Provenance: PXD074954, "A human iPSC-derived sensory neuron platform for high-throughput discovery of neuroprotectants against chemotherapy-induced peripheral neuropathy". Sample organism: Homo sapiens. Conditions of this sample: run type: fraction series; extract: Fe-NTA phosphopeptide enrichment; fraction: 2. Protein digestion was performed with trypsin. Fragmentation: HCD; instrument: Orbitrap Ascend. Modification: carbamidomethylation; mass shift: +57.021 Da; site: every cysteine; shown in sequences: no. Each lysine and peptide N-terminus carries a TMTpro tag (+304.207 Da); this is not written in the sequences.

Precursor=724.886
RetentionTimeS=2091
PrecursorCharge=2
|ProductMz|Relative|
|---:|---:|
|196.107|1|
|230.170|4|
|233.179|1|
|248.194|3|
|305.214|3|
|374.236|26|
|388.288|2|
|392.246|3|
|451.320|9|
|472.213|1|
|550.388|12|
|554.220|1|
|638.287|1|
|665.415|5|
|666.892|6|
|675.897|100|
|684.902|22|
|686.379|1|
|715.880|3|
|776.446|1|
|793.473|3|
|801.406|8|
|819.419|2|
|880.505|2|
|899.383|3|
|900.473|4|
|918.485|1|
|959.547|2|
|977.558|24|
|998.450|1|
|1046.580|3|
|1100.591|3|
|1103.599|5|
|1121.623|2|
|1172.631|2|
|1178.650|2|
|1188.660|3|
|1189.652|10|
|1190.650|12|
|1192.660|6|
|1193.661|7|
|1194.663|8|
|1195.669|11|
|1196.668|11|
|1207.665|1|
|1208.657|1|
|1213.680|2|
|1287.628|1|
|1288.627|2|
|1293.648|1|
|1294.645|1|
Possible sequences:
1) S(+79.97)PSQDVK (almost certain)
Elemental formula: C47[13C]14H104N11[15N]4O22P
Calculated mass: 1447.7569 Da
Matched intensity: 53%
Cleavages seen: 6 of 6
Observed mass: 1447.757 Da
What each peak is:
| m/z | ion |
|---|---|
| 305.214 | cleaved tag |
| 451.320 | y1 |
| 472.213 | b1 |
| 550.388 | y2 |
| 638.287 | b3-H2O |
| 665.415 | y3 |
| 675.897 | parent-H3PO4++ |
| 686.379 | b4-H3PO4 |
| 715.880 | parent-H2O++ |
| 776.446 | y4-NH3 |
| 793.473 | y4 |
| 801.406 | b5-H3PO4 |
| 880.505 | y5 |
| 899.383 | b5 |
| 900.473 | b6-H3PO4 |
| 959.547 | y6-H2O |
| 977.558 | y6 |
| 998.450 | b6 |